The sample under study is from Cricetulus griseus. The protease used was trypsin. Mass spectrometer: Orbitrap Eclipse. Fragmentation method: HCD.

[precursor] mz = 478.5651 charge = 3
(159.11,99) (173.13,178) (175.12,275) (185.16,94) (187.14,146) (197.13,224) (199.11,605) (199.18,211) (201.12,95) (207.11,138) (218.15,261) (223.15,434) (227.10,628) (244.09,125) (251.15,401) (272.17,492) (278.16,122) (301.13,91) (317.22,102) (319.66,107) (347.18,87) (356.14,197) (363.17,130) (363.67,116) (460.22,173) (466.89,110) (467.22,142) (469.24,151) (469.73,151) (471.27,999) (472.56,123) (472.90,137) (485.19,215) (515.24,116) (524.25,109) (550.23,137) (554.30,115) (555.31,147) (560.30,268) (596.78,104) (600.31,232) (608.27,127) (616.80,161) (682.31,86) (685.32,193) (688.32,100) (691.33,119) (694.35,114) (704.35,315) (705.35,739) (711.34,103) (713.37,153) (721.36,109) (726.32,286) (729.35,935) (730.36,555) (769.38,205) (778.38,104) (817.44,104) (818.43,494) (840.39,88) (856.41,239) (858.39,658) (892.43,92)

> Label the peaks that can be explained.
159.11	y3^2+
201.12	y2-NH3
218.15	y2
317.22	y3
319.66	b5-H2O^2+
363.17	b6-H2O^2+
363.67	b6-NH3^2+
472.56	prec-H2O^3+
472.90	prec-H2O^3+ isotope
515.24	y9^2+
550.23	b9-H2O^2+
560.30	y5
596.78	y10^2+
726.32	b6-NH3
778.38	y7
892.43	y8

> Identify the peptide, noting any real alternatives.
QLYHNSMNEVAK
Reliability: 99%
Lower-ranked matches: none

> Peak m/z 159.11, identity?
Peak m/z 159.11 -> y3^2+: the last 3 residues (VAK), charge 2+.

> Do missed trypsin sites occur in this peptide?
The peptide contains none.

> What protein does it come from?
Golgin subfamily B member 1-like isoform 2 (H671_4g12846, A0A061I3D6), residues 3039 to 3050; number of other genes with the same peptide: 4.